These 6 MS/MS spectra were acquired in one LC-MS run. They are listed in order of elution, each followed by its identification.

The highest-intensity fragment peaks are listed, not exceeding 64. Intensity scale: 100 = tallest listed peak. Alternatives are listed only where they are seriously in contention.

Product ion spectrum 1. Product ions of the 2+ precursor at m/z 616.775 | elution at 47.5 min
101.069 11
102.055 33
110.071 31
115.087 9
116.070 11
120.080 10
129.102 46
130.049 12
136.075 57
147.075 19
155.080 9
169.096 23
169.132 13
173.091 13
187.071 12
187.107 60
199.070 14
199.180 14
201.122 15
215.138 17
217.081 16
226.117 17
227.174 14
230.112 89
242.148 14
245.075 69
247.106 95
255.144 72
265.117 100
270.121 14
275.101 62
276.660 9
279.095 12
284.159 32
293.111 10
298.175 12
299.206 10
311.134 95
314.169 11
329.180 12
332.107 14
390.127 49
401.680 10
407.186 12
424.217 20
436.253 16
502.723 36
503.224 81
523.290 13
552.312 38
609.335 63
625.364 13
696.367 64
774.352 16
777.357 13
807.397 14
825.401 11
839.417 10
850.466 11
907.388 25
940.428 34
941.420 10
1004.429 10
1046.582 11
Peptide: EYDESGPSIVH (0.99)
Peak annotations:
101.069 11 ?
102.055 33 a1
110.071 31 imm H
115.087 9 ?
116.070 11 ?
120.080 10 ?
129.102 46 ?
130.049 12 ?
136.075 57 imm Y
147.075 19 ?
155.080 9 ?
169.096 23 ?
169.132 13 ?
173.091 13 ?
187.071 12 ?
187.107 60 ?
199.070 14 ?
199.180 14 ?
201.122 15 ?
215.138 17 ?
217.081 16 ?
226.117 17 ?
227.174 14 ?
230.112 89 ?
242.148 14 ?
245.075 69 ?
247.106 95 ?
255.144 72 y2
265.117 100 a2
270.121 14 ?
275.101 62 b2-H2O
276.660 9 y5++
279.095 12 ?
284.159 32 ?
293.111 10 b2
298.175 12 int. PSI
299.206 10 ?
311.134 95 ?
314.169 11 ?
329.180 12 ?
332.107 14 int. DES
390.127 49 b3-H2O
401.680 10 ?
407.186 12 ?
424.217 20 ?
436.253 16 ?
502.723 36 ?
503.224 81 ?
523.290 13 ?
552.312 38 y5
609.335 63 y6
625.364 13 ?
696.367 64 y7
774.352 16 ?
777.357 13 ?
807.397 14 y8-H2O
825.401 11 y8
839.417 10 ?
850.466 11 ?
907.388 25 ?
940.428 34 y9
941.420 10 ?
1004.429 10 ?
1046.582 11 ?

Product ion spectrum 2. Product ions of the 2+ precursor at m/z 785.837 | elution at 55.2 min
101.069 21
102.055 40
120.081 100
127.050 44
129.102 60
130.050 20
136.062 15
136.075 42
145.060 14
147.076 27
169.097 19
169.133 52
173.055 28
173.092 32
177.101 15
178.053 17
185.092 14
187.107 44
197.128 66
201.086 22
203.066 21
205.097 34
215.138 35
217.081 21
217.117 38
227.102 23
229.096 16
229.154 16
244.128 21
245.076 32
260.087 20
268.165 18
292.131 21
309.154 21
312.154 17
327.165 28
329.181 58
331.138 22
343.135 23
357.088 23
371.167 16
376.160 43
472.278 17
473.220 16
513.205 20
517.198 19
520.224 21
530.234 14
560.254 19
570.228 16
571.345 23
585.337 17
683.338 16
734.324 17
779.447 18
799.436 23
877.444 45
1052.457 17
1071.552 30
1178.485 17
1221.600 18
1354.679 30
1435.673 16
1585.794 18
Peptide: FGGNPGGFGNQGGFGNS (0.90)
Species: Mus musculus
Peak annotations:
101.069 21 ?
102.055 40 ?
120.081 100 imm F
127.050 44 ?
129.102 60 ?
130.050 20 ?
136.062 15 ?
136.075 42 ?
145.060 14 ?
147.076 27 ?
169.097 19 ?
169.133 52 ?
173.055 28 ?
173.092 32 ?
177.101 15 a2
178.053 17 ?
185.092 14 ?
187.107 44 ?
197.128 66 ?
201.086 22 ?
203.066 21 y2-NH3
205.097 34 b2
215.138 35 ?
217.081 21 ?
217.117 38 ?
227.102 23 ?
229.096 16 ?
229.154 16 ?
244.128 21 ?
245.076 32 ?
260.087 20 y3-NH3
268.165 18 ?
292.131 21 ?
309.154 21 ?
312.154 17 ?
327.165 28 ?
329.181 58 ?
331.138 22 ?
343.135 23 ?
357.088 23 ?
371.167 16 ?
376.160 43 b4
472.278 17 ?
473.220 16 b5
513.205 20 b6-NH3
517.198 19 ?
520.224 21 ?
530.234 14 b6
560.254 19 ?
570.228 16 b7-NH3
571.345 23 ?
585.337 17 ?
683.338 16 ?
734.324 17 b8
779.447 18 ?
799.436 23 ?
877.444 45 ?
1052.457 17 ?
1071.552 30 ?
1178.485 17 y13-NH3
1221.600 18 ?
1354.679 30 ?
1435.673 16 ?
1585.794 18 ?

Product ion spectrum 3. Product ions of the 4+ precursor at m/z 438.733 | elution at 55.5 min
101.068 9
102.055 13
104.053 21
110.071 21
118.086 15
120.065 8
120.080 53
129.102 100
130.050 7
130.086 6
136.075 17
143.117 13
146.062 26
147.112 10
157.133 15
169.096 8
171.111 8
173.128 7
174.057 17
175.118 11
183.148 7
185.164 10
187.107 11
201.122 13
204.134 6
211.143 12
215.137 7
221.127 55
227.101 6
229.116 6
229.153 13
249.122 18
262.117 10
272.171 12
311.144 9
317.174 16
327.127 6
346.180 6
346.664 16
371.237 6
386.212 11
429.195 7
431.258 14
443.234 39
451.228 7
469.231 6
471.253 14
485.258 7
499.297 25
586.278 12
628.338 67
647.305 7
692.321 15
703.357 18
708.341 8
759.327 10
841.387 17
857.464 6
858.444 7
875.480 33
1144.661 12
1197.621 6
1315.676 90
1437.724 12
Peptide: SKVGSTENIKHQPGGGR (0.90)
Species: Mus musculus
Peak annotations:
101.068 9 ?
102.055 13 imm E
104.053 21 ?
110.071 21 imm H
118.086 15 ?
120.065 8 ?
120.080 53 ?
129.102 100 ?
130.050 7 ?
130.086 6 ?
136.075 17 ?
143.117 13 ?
146.062 26 ?
147.112 10 ?
157.133 15 ?
169.096 8 ?
171.111 8 ?
173.128 7 ?
174.057 17 ?
175.118 11 y1
183.148 7 ?
185.164 10 ?
187.107 11 ?
201.122 13 ?
204.134 6 ?
211.143 12 ?
215.137 7 ?
221.127 55 b5-H2O++
227.101 6 ?
229.116 6 ?
229.153 13 ?
249.122 18 ?
262.117 10 ?
272.171 12 ?
311.144 9 ?
317.174 16 ?
327.127 6 ?
346.180 6 y4
346.664 16 ?
371.237 6 ?
386.212 11 ?
429.195 7 ?
431.258 14 ?
443.234 39 y5
451.228 7 ?
469.231 6 ?
471.253 14 ?
485.258 7 ?
499.297 25 ?
586.278 12 ?
628.338 67 ?
647.305 7 ?
692.321 15 ?
703.357 18 ?
708.341 8 y7
759.327 10 ?
841.387 17 ?
857.464 6 ?
858.444 7 ?
875.480 33 ?
1144.661 12 ?
1197.621 6 ?
1315.676 90 ?
1437.724 12 y14

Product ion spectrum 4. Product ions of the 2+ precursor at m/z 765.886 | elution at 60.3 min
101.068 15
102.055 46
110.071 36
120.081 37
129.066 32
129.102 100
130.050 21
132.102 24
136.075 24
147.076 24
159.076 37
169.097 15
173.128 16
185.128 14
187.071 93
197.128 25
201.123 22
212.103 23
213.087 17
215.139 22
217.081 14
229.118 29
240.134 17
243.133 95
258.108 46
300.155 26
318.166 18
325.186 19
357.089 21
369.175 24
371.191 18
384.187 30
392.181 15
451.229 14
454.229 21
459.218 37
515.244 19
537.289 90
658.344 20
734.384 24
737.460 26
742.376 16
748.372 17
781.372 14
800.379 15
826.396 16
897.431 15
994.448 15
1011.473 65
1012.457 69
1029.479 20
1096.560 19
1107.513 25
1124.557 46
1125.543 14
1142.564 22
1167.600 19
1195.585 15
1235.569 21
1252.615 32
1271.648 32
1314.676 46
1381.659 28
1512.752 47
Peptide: QTLEKENADLAGEL (0.90)
Species: Mus musculus
Peak annotations:
101.068 15 ?
102.055 46 imm E
110.071 36 ?
120.081 37 ?
129.066 32 ?
129.102 100 ?
130.050 21 ?
132.102 24 y1
136.075 24 ?
147.076 24 ?
159.076 37 ?
169.097 15 ?
173.128 16 ?
185.128 14 ?
187.071 93 ?
197.128 25 ?
201.123 22 ?
212.103 23 b2-H2O
213.087 17 b2-NH3
215.139 22 ?
217.081 14 ?
229.118 29 ?
240.134 17 ?
243.133 95 y2-H2O
258.108 46 int. AGE
300.155 26 y3-H2O
318.166 18 y3
325.186 19 b3-H2O
357.089 21 ?
369.175 24 ?
371.191 18 y4-H2O
384.187 30 ?
392.181 15 ?
451.229 14 ?
454.229 21 b4-H2O
459.218 37 ?
515.244 19 b9++
537.289 90 ?
658.344 20 ?
734.384 24 ?
737.460 26 ?
742.376 16 ?
748.372 17 ?
781.372 14 ?
800.379 15 ?
826.396 16 b7-NH3
897.431 15 b8-NH3
994.448 15 ?
1011.473 65 b9-H2O
1012.457 69 b9-NH3
1029.479 20 b9
1096.560 19 ?
1107.513 25 ?
1124.557 46 b10-H2O
1125.543 14 b10-NH3
1142.564 22 b10
1167.600 19 ?
1195.585 15 b11-H2O
1235.569 21 ?
1252.615 32 b12-H2O
1271.648 32 ?
1314.676 46 ?
1381.659 28 b13-H2O
1512.752 47 ?

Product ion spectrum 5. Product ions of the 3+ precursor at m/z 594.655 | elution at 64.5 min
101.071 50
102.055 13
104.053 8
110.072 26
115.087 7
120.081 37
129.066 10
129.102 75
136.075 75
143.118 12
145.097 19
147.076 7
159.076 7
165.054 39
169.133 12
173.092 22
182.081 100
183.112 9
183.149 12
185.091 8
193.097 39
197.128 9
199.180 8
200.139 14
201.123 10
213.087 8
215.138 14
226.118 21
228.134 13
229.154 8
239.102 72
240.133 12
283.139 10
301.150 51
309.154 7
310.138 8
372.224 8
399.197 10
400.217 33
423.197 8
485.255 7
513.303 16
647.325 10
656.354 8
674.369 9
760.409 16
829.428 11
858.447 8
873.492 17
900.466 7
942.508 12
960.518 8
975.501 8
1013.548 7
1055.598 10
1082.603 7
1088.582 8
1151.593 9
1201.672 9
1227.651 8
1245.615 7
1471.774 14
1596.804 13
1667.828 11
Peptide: TAQVIILNHPGQISAGY (0.90)
Species: Mus musculus
Peak annotations:
101.071 50 imm Q
102.055 13 ?
104.053 8 ?
110.072 26 imm H
115.087 7 ?
120.081 37 ?
129.066 10 ?
129.102 75 ?
136.075 75 imm Y
143.118 12 ?
145.097 19 a2
147.076 7 ?
159.076 7 ?
165.054 39 ?
169.133 12 ?
173.092 22 b2
182.081 100 y1
183.112 9 ?
183.149 12 ?
185.091 8 ?
193.097 39 ?
197.128 9 ?
199.180 8 ?
200.139 14 ?
201.123 10 ?
213.087 8 ?
215.138 14 ?
226.118 21 ?
228.134 13 ?
229.154 8 ?
239.102 72 y2
240.133 12 ?
283.139 10 b3-H2O
301.150 51 b3
309.154 7 ?
310.138 8 y3
372.224 8 a4
399.197 10 ?
400.217 33 b4
423.197 8 ?
485.255 7 ?
513.303 16 b5
647.325 10 ?
656.354 8 ?
674.369 9 ?
760.409 16 ?
829.428 11 ?
858.447 8 ?
873.492 17 ?
900.466 7 ?
942.508 12 ?
960.518 8 ?
975.501 8 ?
1013.548 7 ?
1055.598 10 ?
1082.603 7 ?
1088.582 8 ?
1151.593 9 ?
1201.672 9 ?
1227.651 8 ?
1245.615 7 ?
1471.774 14 ?
1596.804 13 ?
1667.828 11 ?

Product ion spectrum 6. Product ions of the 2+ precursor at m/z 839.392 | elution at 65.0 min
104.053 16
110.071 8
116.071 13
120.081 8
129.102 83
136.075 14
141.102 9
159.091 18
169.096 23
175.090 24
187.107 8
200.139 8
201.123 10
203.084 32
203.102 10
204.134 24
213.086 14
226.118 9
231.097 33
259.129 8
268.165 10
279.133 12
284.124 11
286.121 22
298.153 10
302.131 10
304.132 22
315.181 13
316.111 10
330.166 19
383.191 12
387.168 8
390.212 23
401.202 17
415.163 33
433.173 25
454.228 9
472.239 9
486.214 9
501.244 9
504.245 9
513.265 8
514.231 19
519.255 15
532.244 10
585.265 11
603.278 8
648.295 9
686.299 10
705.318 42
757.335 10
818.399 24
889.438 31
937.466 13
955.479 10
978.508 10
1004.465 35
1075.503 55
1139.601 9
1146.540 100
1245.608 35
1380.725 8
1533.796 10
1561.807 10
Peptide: MATEVAADALGEEWKG (0.99)
Species: Mus musculus
Peak annotations:
104.053 16 imm M
110.071 8 ?
116.071 13 ?
120.081 8 ?
129.102 83 ?
136.075 14 ?
141.102 9 ?
159.091 18 imm W
169.096 23 ?
175.090 24 a2
187.107 8 y2-NH3
200.139 8 ?
201.123 10 ?
203.084 32 b2
203.102 10 int. TE-CO
204.134 24 y2
213.086 14 int. TE-H2O
226.118 9 ?
231.097 33 int. TE
259.129 8 ?
268.165 10 ?
279.133 12 ?
284.124 11 ?
286.121 22 b3-H2O
298.153 10 ?
302.131 10 ?
304.132 22 b3
315.181 13 int. WK
316.111 10 int. GEE
330.166 19 int. TEV
383.191 12 ?
387.168 8 ?
390.212 23 y3
401.202 17 int. ATEV
415.163 33 b4-H2O
433.173 25 b4
454.228 9 ?
472.239 9 ?
486.214 9 ?
501.244 9 y4-H2O
504.245 9 a5
513.265 8 ?
514.231 19 b5-H2O
519.255 15 y4
532.244 10 b5
585.265 11 b6-H2O
603.278 8 b6
648.295 9 y5
686.299 10 ?
705.318 42 y6
757.335 10 ?
818.399 24 y7
889.438 31 y8
937.466 13 ?
955.479 10 ?
978.508 10 ?
1004.465 35 y9
1075.503 55 y10
1139.601 9 ?
1146.540 100 y11
1245.608 35 y12
1380.725 8 ?
1533.796 10 ?
1561.807 10 ?

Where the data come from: Sample origin: Mus musculus. FACS-sorted cells or tissue homogenised in 6 M guanidine HCl, 80% acetonitrile precipitation, HLB µElution SPE, reduction and alkylation; nano-flow LC-MS/MS on Q Exactive Plus, data-dependent acquisition, PEAKS identification. Note that the peptides were measured with no protease digestion.